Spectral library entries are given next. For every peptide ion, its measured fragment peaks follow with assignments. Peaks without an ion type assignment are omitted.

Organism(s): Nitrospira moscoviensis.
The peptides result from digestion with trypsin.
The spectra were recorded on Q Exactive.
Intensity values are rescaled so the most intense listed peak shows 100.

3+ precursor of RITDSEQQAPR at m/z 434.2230
Masse 101.071 Int. 21 (immonium Q);
Masse 102.055 Int. 35 (immonium E);
Masse 112.087 Int. 15 (immonium R-NH3);
Masse 158.092 Int. 10 (y_1-NH3);
Masse 175.118 Int. 100 (y_1);
Masse 255.143 Int. 21 (y_2-NH3);
Masse 272.170 Int. 38 (y_2);
Masse 343.208 Int. 21 (y_3);
Masse 471.265 Int. 22 (y_4);
Masse 486.264 Int. 40 (b_4);
Masse 555.283 Int. 24 (b_5-H2O);
Masse 573.296 Int. 18 (b_5);
Masse 582.295 Int. 11 (y_5-NH3);
Masse 599.320 Int. 16 (y_5);
Masse 674.339 Int. 11 (a_6);
Masse 702.335 Int. 13 (b_6)
Estimated confidence: 0.99

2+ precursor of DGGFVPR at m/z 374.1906
Masse 70.065 Int. 43 (immonium P);
Masse 72.081 Int. 22 (immonium V);
Masse 88.039 Int. 31 (a_1);
Masse 112.086 Int. 8 (immonium R-NH3);
Masse 120.080 Int. 100 (immonium F);
Masse 145.060 Int. 38 (a_2);
Masse 158.092 Int. 10 (y_1-NH3);
Masse 173.055 Int. 41 (b_2);
Masse 175.118 Int. 57 (y_1);
Masse 177.101 Int. 15 (GF-CO internal);
Masse 205.096 Int. 7 (GF internal);
Masse 230.076 Int. 22 (b_3);
Masse 255.143 Int. 25 (y_2-NH3);
Masse 272.170 Int. 79 (y_2);
Masse 371.238 Int. 46 (y_3);
Masse 518.307 Int. 21 (y_4);
Masse 575.328 Int. 23 (y_5)
Estimated confidence: 0.99